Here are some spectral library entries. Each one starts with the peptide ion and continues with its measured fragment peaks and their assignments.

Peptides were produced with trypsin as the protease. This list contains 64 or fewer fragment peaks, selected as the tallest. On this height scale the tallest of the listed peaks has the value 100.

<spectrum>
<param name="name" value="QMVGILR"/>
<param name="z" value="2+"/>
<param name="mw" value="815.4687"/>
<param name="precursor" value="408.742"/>
<masses>104.052 110.071 112.093 115.086 116.071 120.081 129.100 130.082 136.075 143.100 147.112 159.096 167.081 169.129 171.114 175.119 184.107 185.135 187.122 197.128 199.163 201.122 201.135 214.101 221.122 232.117 242.099 251.150 257.140 260.164 271.176 280.152 285.134 288.201 296.134 304.163 342.152 385.258 391.178 401.292 428.264 458.309 474.272 507.277 511.273 522.310 522.314 531.303 538.207 557.377 606.348 613.294 623.311 623.371 678.372 688.418 703.398 703.400 720.414 720.416 750.355 798.468 815.435 817.459</masses>
<heights>4 61 7 10 4 76 35 13 13 11 18 9 34 10 5 42 18 7 11 7 6 5 7 35 5 11 23 5 9 10 14 7 5 24 5 13 7 6 11 10 4 100 6 14 6 4 4 14 9 98 12 31 7 5 20 20 12 18 15 6 5 60 7 11</heights>
<label>"imm. M" "" "" "" "" "" "" "" "" "" "" "" "" "" "" "y1+" "" "" "" "" "" "" "" "" "" "" "b2-H2O+" "" "" "" "y2-NH3+" "" "" "y2+" "" "" "b3-NH3+" "" "" "y3+" "" "y4+" "" "" "b5-H2O+" "" "" "" "" "y5+" "" "" "" "" "" "y6+" "" "" "" "" "" "" "" ""</label>
</spectrum>
Assignment confidence: confident

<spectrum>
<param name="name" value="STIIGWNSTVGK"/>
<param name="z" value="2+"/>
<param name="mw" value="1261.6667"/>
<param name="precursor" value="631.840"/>
<masses>103.122 110.071 116.071 120.081 129.101 136.076 143.087 147.113 159.090 161.092 169.122 171.086 174.160 175.149 183.139 187.134 189.087 199.176 204.134 215.139 219.146 227.172 244.108 247.146 256.165 258.144 284.162 302.174 341.182 358.153 367.234 404.249 491.283 500.247 510.201 518.254 528.214 546.237 560.328 567.355 588.302 605.327 609.278 613.306 617.304 627.288 641.309 645.299 684.303 722.381 773.468 774.383 791.405 830.406 848.426 868.419 943.519 945.425 961.511 1016.459 1065.500 1074.594 1153.557 1162.549</masses>
<heights>3 4 6 12 30 4 7 5 5 8 2 12 17 5 2 6 17 14 12 5 7 4 3 2 4 2 58 15 3 4 2 7 10 2 3 2 4 2 9 8 3 15 5 3 2 6 2 3 2 2 3 2 19 5 100 2 2 4 53 7 3 9 2 4</heights>
<label>"" "" "" "" "y1-H2O+" "" "" "y1+" "imm. W" "a2+" "" "" "" "" "" "" "b2+" "" "y2+" "int. TI" "" "" "int. GW" "" "" "int. TVG" "b3-H2O+" "b3+" "" "int. GWN" "" "y4+" "y5+" "" "" "" "" "" "" "" "y6-NH3+" "y6+" "" "" "" "" "" "" "" "" "" "y7-NH3+" "y7+" "" "y8+" "" "" "" "y9+" "" "" "y10+" "" ""</label>
</spectrum>
Assignment confidence: confident

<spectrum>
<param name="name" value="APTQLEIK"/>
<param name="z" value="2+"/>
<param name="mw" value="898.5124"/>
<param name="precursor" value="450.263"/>
<masses>112.085 116.071 120.081 129.100 130.078 136.076 143.094 147.109 157.102 159.088 169.098 171.112 175.119 181.087 183.122 187.108 197.129 199.142 201.114 201.142 203.103 207.113 218.155 219.134 230.113 235.116 242.152 244.135 246.178 249.160 251.152 253.145 260.195 277.155 281.192 309.159 321.156 327.171 357.214 371.229 389.244 421.168 456.215 473.245 502.317 538.287 552.254 569.293 586.327 613.358 617.309 630.380 643.349 649.321 666.343 701.397 713.388 731.430 741.417 811.461 828.484 864.490 881.510 1120.519</masses>
<heights>7 10 50 100 32 56 14 56 15 13 22 35 65 6 8 8 10 31 10 15 17 73 6 46 10 7 14 14 12 17 6 7 35 5 38 6 9 13 5 7 6 6 7 29 20 16 9 13 5 12 15 25 21 18 17 24 8 81 17 6 87 6 12 32</heights>
<label>"" "" "" "" "" "" "" "" "" "" "b2+" "" "" "" "" "" "" "" "" "" "" "" "" "" "" "" "a3+" "" "" "" "" "" "y2+" "" "" "" "" "" "y6-H2O++" "y3-H2O+" "y3+" "" "" "" "y4+" "" "" "int. PTQLE" "" "y5-NH3+" "" "y5+" "" "" "" "" "" "y6+" "" "y7-NH3+" "y7+" "" "" ""</label>
</spectrum>
Assignment confidence: confident

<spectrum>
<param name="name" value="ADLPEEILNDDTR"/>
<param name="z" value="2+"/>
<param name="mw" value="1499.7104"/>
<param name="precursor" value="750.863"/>
<masses>110.071 120.081 129.101 136.076 143.118 147.113 157.120 159.092 169.110 171.101 174.158 175.117 183.142 187.082 199.111 201.124 211.143 227.106 227.247 244.146 249.126 254.151 263.107 276.167 281.151 282.170 284.125 298.176 300.155 356.146 362.175 389.231 391.192 404.202 441.235 447.267 469.235 475.265 502.328 506.221 542.225 582.314 620.260 634.855 655.289 658.337 686.411 690.378 714.344 733.347 831.387 846.432 926.411 957.458 975.474 1013.418 1086.509 1104.517 1183.553 1183.559 1201.570</masses>
<heights>4 6 23 6 2 6 4 5 2 2 9 4 4 8 16 2 2 23 3 3 9 2 7 32 2 3 2 3 3 26 8 3 6 4 4 2 12 3 3 5 2 4 24 4 4 3 24 3 3 52 15 30 5 6 45 4 6 33 4 8 100</heights>
<label>"" "" "" "" "" "" "" "" "" "" "" "y1+" "" "" "" "" "int. LP" "" "" "" "" "" "" "y2+" "" "" "" "" "b3+" "int. PEE" "" "" "y3+" "" "" "" "" "" "" "y4+" "" "int. PEEIL" "y5+" "" "b6+" "" "" "" "" "y6+" "" "y7+" "" "y8-H2O+" "y8+" "" "y9-H2O+" "y9+" "" "y10-H2O+" "y10+"</label>
</spectrum>
Assignment confidence: confident